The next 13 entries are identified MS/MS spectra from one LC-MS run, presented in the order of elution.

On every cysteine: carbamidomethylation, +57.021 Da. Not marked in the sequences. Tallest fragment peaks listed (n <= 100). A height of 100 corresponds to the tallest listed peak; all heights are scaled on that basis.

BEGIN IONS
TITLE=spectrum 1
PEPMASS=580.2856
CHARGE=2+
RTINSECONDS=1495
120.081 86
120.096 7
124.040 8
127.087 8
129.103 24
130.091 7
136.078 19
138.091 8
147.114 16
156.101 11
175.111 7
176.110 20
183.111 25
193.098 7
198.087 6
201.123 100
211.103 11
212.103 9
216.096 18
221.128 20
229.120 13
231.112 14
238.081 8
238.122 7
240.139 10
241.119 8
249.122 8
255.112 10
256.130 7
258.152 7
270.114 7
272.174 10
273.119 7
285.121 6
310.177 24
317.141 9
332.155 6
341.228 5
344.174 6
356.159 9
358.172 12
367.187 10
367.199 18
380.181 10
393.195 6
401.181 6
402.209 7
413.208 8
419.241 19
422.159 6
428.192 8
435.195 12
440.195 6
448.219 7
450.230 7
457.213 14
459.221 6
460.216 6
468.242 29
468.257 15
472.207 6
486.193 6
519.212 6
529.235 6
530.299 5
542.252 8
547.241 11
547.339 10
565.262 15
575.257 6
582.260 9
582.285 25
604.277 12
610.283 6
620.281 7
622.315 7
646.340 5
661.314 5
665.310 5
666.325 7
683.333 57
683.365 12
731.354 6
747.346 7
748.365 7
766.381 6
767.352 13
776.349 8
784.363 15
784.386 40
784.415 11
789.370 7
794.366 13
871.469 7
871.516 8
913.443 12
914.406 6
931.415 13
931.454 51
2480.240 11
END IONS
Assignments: y1 at 147.11, y2 at 310.18, y3 at 367.20, y4 at 468.24, y5 at 582.29, y6 at 683.33, y7 at 784.39, y8 at 931.45, b2 at 229.12, y1-H2O at 129.10, y4-H2O at 450.23, y5-NH3 at 565.26, y7-H2O at 766.38, y7-NH3 at 767.35, y8-H2O at 913.44, b3-H2O at 358.17, b4-H2O at 459.22, b7-NH3 at 776.35, a2 at 201.12, int(FT-CO) at 221.13, int(FT-H2O) at 231.11, int(FT) at 249.12, int(NTG) at 273.12, imm(F) at 120.08, imm(Y) at 136.08
What it could be:
  EVFTTNTGYK (near certain)
Chemical formula: C52H78N12O18; Error: +0.8 ppm; Cleavages seen: 8 of 9

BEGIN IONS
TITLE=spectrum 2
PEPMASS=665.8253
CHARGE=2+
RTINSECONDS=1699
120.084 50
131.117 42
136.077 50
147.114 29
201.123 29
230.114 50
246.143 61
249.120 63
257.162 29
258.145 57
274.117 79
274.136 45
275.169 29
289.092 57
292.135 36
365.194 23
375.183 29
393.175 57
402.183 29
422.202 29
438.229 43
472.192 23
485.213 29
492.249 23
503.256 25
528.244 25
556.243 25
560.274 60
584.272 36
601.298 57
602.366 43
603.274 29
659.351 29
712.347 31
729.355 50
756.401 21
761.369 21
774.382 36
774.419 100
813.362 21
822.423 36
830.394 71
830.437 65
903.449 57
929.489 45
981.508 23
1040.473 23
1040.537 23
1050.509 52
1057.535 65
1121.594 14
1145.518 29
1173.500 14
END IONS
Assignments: y1 at 147.11, y2 at 275.17, y3 at 438.23, y4 at 601.30, y5 at 729.36, y6 at 830.39, y7 at 929.49, y8 at 1057.54, b2 at 274.12, b3 at 402.18, y2-H2O at 257.16, y2-NH3 at 258.15, y4-NH3 at 584.27, y6-NH3 at 813.36, b6-H2O at 712.35, int(TQY) at 393.18, int(TQYY) at 556.24, imm(Y) at 136.08
What it could be:
  LCQVTQYYQK (near certain)
Chemical formula: C59H91N15O18S; Error: -2.0 ppm; Cleavages seen: 8 of 9

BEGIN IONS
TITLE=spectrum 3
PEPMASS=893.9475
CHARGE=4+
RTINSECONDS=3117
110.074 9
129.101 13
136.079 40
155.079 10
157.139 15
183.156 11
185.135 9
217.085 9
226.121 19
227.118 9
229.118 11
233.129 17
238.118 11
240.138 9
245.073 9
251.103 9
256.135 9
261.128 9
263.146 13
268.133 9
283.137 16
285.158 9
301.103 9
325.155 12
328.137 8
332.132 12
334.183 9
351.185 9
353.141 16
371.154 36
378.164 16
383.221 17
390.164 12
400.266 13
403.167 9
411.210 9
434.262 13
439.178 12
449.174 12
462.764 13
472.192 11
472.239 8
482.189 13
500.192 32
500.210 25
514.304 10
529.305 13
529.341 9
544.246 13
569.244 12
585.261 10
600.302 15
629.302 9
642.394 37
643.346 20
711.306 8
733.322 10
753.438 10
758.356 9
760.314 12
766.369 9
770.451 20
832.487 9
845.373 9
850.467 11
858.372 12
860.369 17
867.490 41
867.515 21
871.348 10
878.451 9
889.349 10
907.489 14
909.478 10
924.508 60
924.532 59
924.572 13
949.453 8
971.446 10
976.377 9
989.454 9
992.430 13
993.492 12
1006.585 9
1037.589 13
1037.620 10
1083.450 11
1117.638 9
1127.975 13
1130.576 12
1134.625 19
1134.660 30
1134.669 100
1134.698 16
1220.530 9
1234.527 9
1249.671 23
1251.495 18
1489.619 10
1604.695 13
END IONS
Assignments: y3 at 400.27, y4 at 529.31, y5 at 642.39, y6 at 770.45, y7 at 867.52, y7(2+) at 434.26, y8 at 924.53, y8(2+) at 462.76, y9 at 1037.62, y10 at 1134.66, y11 at 1249.67, y1-H2O at 129.10, y6-NH3 at 753.44, y7-NH3 at 850.47, y8-NH3 at 907.49, y10-NH3 at 1117.64
What it could be:
  ALPGTDEPYESSGNKEIDASYVDPLGPQIERPK (very likely)
Chemical formula: C156H242N40O56; Error: +8.1 ppm; Cleavages seen: 9 of 32

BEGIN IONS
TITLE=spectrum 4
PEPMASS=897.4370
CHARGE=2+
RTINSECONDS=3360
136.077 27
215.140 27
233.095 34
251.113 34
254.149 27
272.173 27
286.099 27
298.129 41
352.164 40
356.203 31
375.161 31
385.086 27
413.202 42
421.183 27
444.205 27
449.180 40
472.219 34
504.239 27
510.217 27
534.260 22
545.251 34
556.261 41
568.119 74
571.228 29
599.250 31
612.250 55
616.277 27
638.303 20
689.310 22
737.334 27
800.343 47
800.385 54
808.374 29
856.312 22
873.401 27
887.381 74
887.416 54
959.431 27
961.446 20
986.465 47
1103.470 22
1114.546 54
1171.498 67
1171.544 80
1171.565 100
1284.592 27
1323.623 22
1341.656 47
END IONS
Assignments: y2 at 272.17, y5 at 616.28, y7 at 800.39, y8 at 887.42, y9 at 986.47, y11 at 1114.55, y12 at 1171.54, y14 at 1341.66, y5-NH3 at 599.25, y14-H2O at 1323.62, int(FFG) at 352.16
What it could be:
  ASFFGIGGAVSPSPCSPR (very likely)
Chemical formula: C79H120N22O24S; Error: +1.6 ppm; Cleavages seen: 8 of 17

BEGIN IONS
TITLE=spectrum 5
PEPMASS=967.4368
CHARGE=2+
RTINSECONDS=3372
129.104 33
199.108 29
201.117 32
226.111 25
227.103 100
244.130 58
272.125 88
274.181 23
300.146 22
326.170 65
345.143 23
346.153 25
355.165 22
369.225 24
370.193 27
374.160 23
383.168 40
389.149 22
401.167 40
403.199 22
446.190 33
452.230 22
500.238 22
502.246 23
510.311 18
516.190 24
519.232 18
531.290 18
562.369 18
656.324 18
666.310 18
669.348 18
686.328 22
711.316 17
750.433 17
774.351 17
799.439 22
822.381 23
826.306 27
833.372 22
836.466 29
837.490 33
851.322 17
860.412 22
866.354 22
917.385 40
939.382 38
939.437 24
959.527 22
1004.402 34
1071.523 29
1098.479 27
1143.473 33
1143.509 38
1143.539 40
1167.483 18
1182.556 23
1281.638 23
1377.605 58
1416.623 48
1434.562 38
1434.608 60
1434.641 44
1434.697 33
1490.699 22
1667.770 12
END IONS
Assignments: y6 at 666.31, y8 at 939.44, y10 at 1143.51, y12 at 1377.61, y13 at 1434.64, b3 at 272.13, b4 at 401.17, b5 at 500.24, y13-H2O at 1416.62, a3 at 244.13, int(PEV) at 326.17
What it could be:
  SSPEVGSFGFLCTESSSR (very likely)
Chemical formula: C81H124N22O31S; Error: +3.5 ppm; Cleavages seen: 7 of 17

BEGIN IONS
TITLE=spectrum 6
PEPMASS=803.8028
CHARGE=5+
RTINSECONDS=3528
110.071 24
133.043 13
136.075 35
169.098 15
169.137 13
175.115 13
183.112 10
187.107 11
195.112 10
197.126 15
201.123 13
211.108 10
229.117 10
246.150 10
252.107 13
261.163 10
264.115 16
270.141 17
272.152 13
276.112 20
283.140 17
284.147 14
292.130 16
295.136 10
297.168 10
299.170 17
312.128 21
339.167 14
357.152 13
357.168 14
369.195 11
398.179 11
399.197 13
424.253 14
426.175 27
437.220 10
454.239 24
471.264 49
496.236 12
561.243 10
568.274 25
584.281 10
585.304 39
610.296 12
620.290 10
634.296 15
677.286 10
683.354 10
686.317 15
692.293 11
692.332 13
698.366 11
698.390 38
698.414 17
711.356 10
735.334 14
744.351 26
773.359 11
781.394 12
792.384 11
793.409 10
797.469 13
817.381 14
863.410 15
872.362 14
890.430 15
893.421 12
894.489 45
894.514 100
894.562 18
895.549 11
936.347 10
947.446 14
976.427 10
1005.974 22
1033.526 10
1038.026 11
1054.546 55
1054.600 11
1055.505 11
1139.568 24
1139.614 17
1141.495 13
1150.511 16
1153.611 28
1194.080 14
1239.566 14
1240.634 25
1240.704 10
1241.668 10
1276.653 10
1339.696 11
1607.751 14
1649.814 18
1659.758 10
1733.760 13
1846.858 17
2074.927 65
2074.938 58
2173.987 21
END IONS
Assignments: y1 at 175.12, y4 at 471.26, y5 at 585.30, y6 at 698.39, y7 at 797.47, y8 at 894.51, y9 at 1054.55, y10 at 1153.61, y11 at 1240.63, y12 at 1339.70, b3 at 312.13, b4 at 426.18, b8 at 936.35, b15 at 1733.76, b16 at 1846.86, b18 at 2074.94, b18(3+) at 692.33, b19 at 2173.99, b20(3+) at 744.35, b21(3+) at 773.36, y4-NH3 at 454.24, y5-NH3 at 568.27, b8-CH4SO at 872.36, b21-H2O(2+) at 1150.51, a4 at 398.18, int(NPA) at 283.14, int(PVLN) at 424.25, int(PIRPCS) at 711.36, imm(H) at 110.07, imm(C(cam)) at 133.04
What it could be:
  SSHNPM[Oxidation]EHPIRPCSSILDVGSSVTAVSVCPVLNPAQR (near certain)
Chemical formula: C168H276N52O56S3; Error: +6.6 ppm; Cleavages seen: 19 of 36

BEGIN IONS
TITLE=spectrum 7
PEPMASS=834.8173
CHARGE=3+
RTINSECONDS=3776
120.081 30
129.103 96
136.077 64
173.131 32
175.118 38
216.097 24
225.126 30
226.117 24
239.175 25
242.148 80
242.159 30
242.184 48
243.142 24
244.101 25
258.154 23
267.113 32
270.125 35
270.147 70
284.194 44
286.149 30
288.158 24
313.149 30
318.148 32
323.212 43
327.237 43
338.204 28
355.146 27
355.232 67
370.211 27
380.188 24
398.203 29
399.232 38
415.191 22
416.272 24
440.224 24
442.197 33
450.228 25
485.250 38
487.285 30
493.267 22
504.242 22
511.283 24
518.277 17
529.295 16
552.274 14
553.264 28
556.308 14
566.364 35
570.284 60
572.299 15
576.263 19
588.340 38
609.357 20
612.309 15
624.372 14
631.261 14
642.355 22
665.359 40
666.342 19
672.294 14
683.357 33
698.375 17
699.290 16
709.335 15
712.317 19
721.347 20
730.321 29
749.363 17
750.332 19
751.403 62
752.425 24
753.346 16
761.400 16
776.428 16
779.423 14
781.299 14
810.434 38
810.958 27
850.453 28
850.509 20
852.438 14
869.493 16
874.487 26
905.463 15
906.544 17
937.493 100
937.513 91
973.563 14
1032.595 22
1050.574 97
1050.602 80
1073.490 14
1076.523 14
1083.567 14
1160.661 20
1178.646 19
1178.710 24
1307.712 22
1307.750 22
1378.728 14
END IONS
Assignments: y1 at 175.12, y5 at 588.34, y6 at 751.40, y8 at 937.51, y9 at 1050.60, y10 at 1178.71, y11 at 1307.75, y14(2+) at 810.43, y15(2+) at 874.49, b3 at 288.16, b6 at 529.30, y2-NH3 at 286.15, y3-NH3 at 399.23, y9-H2O at 1032.60, y10-H2O at 1160.66, b3-H2O at 270.15, b5-H2O at 398.20, b6-H2O at 511.28, b7-H2O at 624.37, b13-NH3 at 1307.71, int(IAG) at 242.15, int(PTN) at 313.15, int(IAGL) at 355.23, int(PTNEK) at 570.28, imm(Y) at 136.08
What it could be:
  SSIAGLLLKPTNEKLSVYTALQR (near certain)
Chemical formula: C112H192N30O34; Error: +3.3 ppm; Cleavages seen: 11 of 22

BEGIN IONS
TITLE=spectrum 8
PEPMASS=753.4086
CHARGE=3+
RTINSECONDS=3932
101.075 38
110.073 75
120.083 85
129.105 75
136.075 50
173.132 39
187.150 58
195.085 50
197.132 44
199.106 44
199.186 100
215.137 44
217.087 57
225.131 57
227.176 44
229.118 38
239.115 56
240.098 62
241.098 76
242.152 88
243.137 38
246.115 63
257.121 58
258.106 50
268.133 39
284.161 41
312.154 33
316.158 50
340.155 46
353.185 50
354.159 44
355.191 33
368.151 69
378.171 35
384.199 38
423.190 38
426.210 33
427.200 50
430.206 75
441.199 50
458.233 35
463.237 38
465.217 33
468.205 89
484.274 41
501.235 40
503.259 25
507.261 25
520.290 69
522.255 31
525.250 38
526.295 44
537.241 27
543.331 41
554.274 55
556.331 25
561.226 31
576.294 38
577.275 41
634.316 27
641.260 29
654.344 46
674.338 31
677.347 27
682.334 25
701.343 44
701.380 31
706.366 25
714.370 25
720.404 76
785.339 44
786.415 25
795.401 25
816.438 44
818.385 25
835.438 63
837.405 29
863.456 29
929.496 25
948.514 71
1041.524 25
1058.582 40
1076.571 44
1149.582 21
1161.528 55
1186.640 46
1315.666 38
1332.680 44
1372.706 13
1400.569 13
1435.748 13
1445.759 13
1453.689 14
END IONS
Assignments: y4 at 520.29, y6 at 720.40, y7 at 835.44, y8 at 948.51, y9 at 1076.57, y11 at 1332.68, y12 at 1445.76, b2 at 227.18, b4 at 484.27, y4-NH3 at 503.26, y10-H2O at 1186.64, y11-NH3 at 1315.67
What it could be:
  LLQELDTLQQQLDSLNMKK (near certain)
Chemical formula: C97H168N26O33S; Error: +2.3 ppm; Cleavages seen: 9 of 18

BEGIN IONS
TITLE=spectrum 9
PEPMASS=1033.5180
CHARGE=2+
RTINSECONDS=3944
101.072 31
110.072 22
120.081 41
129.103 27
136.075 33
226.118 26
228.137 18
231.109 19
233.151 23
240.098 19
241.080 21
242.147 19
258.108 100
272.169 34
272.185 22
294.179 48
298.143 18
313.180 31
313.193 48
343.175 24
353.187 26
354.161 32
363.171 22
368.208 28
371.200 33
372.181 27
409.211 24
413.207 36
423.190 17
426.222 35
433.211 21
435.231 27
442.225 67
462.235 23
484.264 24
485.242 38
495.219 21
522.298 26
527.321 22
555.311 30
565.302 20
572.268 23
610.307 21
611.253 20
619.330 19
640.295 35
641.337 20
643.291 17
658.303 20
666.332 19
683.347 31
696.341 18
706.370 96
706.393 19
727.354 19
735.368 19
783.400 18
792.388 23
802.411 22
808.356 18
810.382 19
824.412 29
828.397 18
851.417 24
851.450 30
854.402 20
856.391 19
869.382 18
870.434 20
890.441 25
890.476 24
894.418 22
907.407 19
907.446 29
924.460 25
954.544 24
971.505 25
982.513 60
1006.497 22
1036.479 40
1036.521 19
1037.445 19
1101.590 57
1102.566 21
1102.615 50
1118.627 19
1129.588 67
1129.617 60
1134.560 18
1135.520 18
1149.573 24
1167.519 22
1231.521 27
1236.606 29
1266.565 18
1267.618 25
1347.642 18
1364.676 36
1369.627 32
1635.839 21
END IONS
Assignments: y2 at 294.18, y3 at 409.21, y4 at 522.30, y6 at 706.37, y9 at 1036.48, y10 at 1149.57, y11 at 1236.61, y12 at 1364.68, b3 at 313.19, b4 at 442.23, b5 at 555.31, y1-H2O at 129.10, y7-H2O at 802.41, y11-NH3(2+) at 610.31, y12-NH3 at 1347.64, imm(Q) at 101.07, imm(F) at 120.08
What it could be:
  AIQEIFQSISENPSIDFK (near certain)
Chemical formula: C93H144N22O31; Error: -7.4 ppm; Cleavages seen: 11 of 17

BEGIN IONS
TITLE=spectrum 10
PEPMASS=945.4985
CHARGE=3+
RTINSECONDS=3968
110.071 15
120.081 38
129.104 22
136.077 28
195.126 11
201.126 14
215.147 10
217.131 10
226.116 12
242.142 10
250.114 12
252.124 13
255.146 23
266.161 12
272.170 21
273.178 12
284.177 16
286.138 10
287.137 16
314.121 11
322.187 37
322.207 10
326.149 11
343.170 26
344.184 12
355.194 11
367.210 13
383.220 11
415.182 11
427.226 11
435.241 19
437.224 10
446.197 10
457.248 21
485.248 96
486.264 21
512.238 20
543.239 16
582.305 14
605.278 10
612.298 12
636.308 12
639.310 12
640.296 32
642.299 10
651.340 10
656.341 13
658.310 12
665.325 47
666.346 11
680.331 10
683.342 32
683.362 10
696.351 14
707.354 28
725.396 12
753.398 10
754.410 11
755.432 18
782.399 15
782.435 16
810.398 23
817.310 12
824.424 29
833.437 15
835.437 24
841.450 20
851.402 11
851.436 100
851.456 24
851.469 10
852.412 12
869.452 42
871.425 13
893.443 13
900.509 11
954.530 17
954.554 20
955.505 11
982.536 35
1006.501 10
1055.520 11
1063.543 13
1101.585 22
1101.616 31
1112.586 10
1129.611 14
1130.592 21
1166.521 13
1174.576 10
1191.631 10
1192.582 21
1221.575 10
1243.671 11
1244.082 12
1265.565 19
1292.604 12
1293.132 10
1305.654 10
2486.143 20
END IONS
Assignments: y2 at 322.19, y5 at 636.31, y6 at 707.35, y7 at 835.44, y9 at 1063.54, y10 at 1192.58, y11 at 1305.65, b8 at 900.51, b10 at 1130.59, b11 at 1243.67, y10-H2O at 1174.58, b7-NH3 at 782.44, b10-H2O at 1112.59, imm(F) at 120.08
What it could be:
  KLLDSELTETLSAQLELDKAAQDFR (very likely)
Chemical formula: C123H204N32O44; Error: +1.0 ppm; Cleavages seen: 10 of 24

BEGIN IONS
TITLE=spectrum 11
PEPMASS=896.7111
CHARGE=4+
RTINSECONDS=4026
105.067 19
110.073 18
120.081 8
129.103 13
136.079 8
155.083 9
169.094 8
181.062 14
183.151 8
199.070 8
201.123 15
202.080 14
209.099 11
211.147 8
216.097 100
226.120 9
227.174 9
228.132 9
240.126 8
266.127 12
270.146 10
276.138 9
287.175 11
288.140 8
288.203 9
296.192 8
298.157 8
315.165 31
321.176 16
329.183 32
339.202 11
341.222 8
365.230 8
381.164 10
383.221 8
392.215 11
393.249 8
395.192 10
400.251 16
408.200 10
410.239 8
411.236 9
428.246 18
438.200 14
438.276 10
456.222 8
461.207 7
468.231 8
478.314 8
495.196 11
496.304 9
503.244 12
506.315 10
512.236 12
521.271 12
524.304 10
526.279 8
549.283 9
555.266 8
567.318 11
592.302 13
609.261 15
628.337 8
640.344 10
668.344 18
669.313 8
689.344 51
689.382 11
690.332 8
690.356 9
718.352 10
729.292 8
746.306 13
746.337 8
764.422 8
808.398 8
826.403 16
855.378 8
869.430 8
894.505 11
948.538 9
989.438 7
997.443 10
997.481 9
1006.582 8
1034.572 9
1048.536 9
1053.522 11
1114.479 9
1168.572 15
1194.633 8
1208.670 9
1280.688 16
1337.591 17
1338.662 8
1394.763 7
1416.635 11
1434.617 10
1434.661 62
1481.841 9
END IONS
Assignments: y3 at 321.18, y4 at 392.22, y6 at 592.30, y7 at 689.34, y8 at 826.40, y8(3+) at 276.14, y10 at 997.48, y13 at 1337.59, y13(2+) at 669.31, y14 at 1434.66, b2 at 216.10, b3 at 329.18, y1-H2O at 129.10, y5-H2O at 503.24, y6-NH3(2+) at 288.14, y8-H2O at 808.40, y14-H2O at 1416.64, b2-NH3 at 199.07, int(LSN) at 315.17, int(AAHQ) at 408.20, int(ENPP) at 438.20, int(HQFI) at 526.28, int(PPNEGN) at 609.26, imm(H) at 110.07, imm(F) at 120.08
What it could be:
  SQILSNILIAAHQFIKEENPPNEGNHPAEASSK (very likely)
Chemical formula: C156H247N45O52; Error: +2.4 ppm; Cleavages seen: 10 of 32

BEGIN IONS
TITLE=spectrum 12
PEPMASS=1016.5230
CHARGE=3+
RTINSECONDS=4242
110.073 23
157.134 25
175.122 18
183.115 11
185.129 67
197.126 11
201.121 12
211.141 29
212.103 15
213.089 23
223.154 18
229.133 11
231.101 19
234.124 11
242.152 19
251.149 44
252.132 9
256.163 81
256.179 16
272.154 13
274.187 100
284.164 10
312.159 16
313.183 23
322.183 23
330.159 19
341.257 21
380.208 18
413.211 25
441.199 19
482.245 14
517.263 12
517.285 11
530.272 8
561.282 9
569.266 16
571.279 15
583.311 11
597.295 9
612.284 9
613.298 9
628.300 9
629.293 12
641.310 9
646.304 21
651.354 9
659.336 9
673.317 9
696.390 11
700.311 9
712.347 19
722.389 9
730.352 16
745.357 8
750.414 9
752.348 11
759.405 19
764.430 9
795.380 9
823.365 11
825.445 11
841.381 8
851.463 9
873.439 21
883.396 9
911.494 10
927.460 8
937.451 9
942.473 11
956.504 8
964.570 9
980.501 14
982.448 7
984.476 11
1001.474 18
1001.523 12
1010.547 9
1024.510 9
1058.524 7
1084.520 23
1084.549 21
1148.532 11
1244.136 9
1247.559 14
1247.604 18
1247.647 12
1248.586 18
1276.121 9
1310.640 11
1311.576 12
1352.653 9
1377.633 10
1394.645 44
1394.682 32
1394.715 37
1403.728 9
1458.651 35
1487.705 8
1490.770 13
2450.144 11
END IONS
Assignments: y1 at 175.12, y2 at 274.19, y4 at 517.26, y5 at 646.30, y6 at 759.41, y6(2+) at 380.21, y7 at 873.44, y9 at 1148.53, y10 at 1311.58, y11 at 1458.65, y21(2+) at 1276.12, b2 at 185.13, b3 at 256.16, y5-H2O at 628.30, y5-NH3 at 629.29, y8-NH3 at 984.48, y10-CH4SO at 1247.60, a2 at 157.13, int(ALQ) at 313.18, int(HLFY) at 561.28, imm(H) at 110.07
What it could be:
  LAALQTEVESLALHLFYM[Oxidation]QNIEQDVR (very likely)
Chemical formula: C135H215N35O43S; Error: +1.2 ppm; Cleavages seen: 12 of 25

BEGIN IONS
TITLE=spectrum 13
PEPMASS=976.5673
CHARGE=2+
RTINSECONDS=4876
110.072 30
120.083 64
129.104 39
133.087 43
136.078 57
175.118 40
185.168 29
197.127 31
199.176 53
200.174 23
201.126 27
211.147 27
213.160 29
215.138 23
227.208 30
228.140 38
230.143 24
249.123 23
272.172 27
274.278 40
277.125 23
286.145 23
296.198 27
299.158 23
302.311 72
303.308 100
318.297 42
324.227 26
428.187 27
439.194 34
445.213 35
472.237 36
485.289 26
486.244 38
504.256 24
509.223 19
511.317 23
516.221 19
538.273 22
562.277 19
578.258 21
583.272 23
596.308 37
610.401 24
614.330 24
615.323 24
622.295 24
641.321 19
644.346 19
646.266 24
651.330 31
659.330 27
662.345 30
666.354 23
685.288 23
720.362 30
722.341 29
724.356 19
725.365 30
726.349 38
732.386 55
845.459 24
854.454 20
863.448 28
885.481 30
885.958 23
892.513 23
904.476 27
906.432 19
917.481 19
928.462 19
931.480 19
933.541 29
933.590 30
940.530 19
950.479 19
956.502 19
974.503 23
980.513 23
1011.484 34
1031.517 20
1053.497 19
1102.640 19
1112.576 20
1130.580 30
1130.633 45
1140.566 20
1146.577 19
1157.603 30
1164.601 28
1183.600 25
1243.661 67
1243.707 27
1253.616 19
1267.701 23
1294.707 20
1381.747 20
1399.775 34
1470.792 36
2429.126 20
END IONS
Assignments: y1 at 175.12, y6 at 732.39, y7 at 845.46, y8 at 974.50, y10 at 1130.58, y11 at 1243.66, y13 at 1399.78, y14 at 1470.79, b2 at 213.16, b7 at 610.40, y3-NH3 at 472.24, y8-H2O at 956.50, y10-H2O at 1112.58, y13-H2O at 1381.75, a2 at 185.17
What it could be:
  LVVIGAGVIGVELGSVWQR (near certain)
Chemical formula: C90H150N24O24; Error: -2.8 ppm; Cleavages seen: 10 of 18

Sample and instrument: The origin of the sample is Mus musculus. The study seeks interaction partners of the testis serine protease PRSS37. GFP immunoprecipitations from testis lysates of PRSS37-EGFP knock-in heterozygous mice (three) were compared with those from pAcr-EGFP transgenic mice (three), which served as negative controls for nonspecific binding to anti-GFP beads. Digestion enzyme: trypsin. Spectra were acquired on TripleTOF 5600.